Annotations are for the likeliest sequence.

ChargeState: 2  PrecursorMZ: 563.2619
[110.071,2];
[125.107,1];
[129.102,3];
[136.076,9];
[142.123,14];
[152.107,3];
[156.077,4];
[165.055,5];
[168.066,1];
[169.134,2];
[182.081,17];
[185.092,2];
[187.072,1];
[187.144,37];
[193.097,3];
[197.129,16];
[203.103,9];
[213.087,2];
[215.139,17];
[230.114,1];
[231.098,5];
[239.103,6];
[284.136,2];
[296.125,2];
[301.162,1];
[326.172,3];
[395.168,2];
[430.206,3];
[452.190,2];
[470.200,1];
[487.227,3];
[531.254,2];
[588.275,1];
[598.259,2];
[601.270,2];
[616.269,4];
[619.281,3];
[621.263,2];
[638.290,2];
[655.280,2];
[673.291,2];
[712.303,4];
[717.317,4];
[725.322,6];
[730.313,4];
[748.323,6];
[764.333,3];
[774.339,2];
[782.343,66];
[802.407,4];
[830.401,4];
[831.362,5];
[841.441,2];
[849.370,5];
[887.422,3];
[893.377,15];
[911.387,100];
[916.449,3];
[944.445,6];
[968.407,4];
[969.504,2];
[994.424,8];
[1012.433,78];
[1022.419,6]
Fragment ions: 182.081 y1 | 239.103 y2 | 296.125 y3 | 638.290 y6 | 725.322 y7 | 782.343 y8 | 911.387 y9 | 1012.433 y10 | 215.139 b2 | 830.401 b8 | 887.422 b9 | 944.445 b10 | 621.263 y6-NH3 | 764.333 y8-H2O | 893.377 y9-H2O | 994.424 y10-H2O | 197.129 b2-H2O | 326.172 b3-H2O | 187.144 a2 | 802.407 a8 | 916.449 a10 | 187.072 EG internal | 203.103 TE-CO internal | 213.087 TE-H2O internal | 231.098 TE internal | 301.162 GSR internal | 430.206 EGSR internal | 136.076 imm Y
Best hit: ITEGSRGEGGY (99%)
Modified residues: none; Monoisotopic mass: 1124.5098 Da; Intensity explained: 79%; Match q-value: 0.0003

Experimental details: This sample is of Caenorhabditis elegans origin. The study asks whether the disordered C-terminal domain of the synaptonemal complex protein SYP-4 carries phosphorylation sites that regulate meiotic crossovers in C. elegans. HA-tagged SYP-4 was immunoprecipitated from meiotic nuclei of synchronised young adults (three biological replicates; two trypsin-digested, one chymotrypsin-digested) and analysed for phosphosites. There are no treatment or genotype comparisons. The enzyme used for digestion was chymotrypsin.